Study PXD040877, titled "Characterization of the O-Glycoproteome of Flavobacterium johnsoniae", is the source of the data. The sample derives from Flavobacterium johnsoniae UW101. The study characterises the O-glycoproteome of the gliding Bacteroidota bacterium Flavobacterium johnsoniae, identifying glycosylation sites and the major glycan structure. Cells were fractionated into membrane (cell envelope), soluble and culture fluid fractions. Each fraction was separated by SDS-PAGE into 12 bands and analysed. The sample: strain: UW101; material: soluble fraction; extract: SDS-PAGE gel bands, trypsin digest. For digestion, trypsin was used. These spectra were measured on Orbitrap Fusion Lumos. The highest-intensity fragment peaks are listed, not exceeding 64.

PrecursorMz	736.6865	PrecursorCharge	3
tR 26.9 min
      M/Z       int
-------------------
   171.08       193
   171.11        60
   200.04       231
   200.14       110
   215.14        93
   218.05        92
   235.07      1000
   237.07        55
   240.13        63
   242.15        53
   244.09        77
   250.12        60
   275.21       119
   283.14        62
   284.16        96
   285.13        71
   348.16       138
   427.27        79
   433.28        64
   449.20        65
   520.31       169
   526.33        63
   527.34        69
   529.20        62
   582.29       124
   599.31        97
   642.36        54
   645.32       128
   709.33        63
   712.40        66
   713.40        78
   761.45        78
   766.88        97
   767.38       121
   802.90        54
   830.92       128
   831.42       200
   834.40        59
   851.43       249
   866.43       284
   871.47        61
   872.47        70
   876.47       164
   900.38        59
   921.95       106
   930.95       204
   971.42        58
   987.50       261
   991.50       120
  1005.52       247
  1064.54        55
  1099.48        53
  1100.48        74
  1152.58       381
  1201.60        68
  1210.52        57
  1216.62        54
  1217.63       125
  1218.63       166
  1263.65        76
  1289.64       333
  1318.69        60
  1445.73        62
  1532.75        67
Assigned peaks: y2 at 275.21 | y4 at 433.28 | y5 at 520.31 | y7 at 761.45 | y8 at 876.47 | y9 at 1005.52 | y10 at 1152.58 | y11 at 1289.64 | y11^2 at 645.32 | y13 at 1445.73 | y14 at 1532.75 | y14^2 at 766.88 | y16^2 at 830.92 | y17^2 at 866.43 | y18^2 at 930.95 | y19^2 at 987.50 | b2 at 235.07 | b3 at 348.16 | y18-H2O^2 at 921.95 | b2-CH4SO at 171.08 | b3-CH4SO at 284.16 | AK internal at 200.14 | QL internal at 242.15 | DQ internal at 244.09 | HF internal at 285.13 | HFED internal at 529.20 | y14^2+i at 767.38 | y16^2+i at 831.42
Assignment: SM[Oxidation]IEAGASGVHFEDQLSSAKK
P(correct): 99%
Modified residues: oxidation on M2
Mass error: -6.9 ppm
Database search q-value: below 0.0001
Measured neutral mass: 2207.038 Da